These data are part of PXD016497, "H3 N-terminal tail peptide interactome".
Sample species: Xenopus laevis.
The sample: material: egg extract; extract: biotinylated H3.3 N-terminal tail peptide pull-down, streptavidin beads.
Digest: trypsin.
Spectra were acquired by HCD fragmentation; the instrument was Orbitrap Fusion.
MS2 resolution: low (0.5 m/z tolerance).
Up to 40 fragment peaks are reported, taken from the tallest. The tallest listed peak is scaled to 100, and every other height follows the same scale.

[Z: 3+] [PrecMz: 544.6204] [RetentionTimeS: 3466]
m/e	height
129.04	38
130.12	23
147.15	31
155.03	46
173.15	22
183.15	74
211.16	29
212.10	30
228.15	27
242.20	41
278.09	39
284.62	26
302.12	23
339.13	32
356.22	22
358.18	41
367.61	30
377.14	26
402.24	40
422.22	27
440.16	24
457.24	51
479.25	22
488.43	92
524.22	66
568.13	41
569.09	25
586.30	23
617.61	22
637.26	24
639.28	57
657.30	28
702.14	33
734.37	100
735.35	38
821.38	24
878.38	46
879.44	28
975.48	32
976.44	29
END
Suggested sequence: QVQTEAPGSPIFVMK (near certain, 99%)
Mods: none | Error: +0.3 ppm | Bonds covered: 13 of 14 | Protein's organism: Xenopus laevis | Precursor neutral mass: 1630.839 Da
Assignments:
y1-18	129.04
y1	147.15
b2-17	211.16
b2	228.15
y2	278.09
b3-17	339.13
b3	356.22
y3	377.14
b4-17 or y8^2	440.16
b4	457.24
y9-18^2	479.25
y9^2	488.43
y4	524.22
b5	586.30
y5	637.26
y12^2 or b6-18	639.28
b6	657.30
y6	734.37
y6 iso1	735.35
y7	821.38
y8	878.38
y8 iso1	879.44
y9	975.48